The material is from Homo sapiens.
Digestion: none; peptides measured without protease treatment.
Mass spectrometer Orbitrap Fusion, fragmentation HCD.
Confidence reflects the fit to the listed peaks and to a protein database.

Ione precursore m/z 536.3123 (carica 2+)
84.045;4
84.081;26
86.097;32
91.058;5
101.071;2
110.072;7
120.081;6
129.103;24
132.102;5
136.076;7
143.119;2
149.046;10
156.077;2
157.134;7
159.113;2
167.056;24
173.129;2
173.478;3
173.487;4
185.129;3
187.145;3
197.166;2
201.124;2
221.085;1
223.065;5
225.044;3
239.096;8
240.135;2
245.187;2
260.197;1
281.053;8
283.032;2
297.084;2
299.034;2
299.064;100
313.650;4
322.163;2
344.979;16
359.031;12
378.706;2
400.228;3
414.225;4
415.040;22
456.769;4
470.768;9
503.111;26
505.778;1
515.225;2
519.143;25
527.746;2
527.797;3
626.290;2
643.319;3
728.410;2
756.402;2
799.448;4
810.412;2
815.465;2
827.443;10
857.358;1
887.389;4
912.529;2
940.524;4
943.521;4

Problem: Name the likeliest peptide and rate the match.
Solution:
1. KQDRDIALL - 99%

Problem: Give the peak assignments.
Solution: 84.045 = Q-NH3 immonium; 84.081 = K-NH3 immonium; 86.097 = L/I immonium; 101.071 = Q immonium; 132.102 = y1; 240.135 = b2-NH3; 245.187 = y2; 313.650 = b5-NH3 2+; 322.163 = b5 2+; 378.706 = b6 2+; 414.225 = b7 2+; 470.768 = b8 2+; 527.797 = precursor-NH3 2+; 626.290 = b5-NH3; 643.319 = b5; 728.410 = a6; 756.402 = b6; 799.448 = a7; 810.412 = b7-NH3; 815.465 = y7; 827.443 = b7; 912.529 = a8; 940.524 = b8; 943.521 = y8

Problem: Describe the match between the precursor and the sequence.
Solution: The error is +1.5 ppm relative to the theoretical m/z of 536.3115.

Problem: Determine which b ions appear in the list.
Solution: b5, b6, b7 and b8.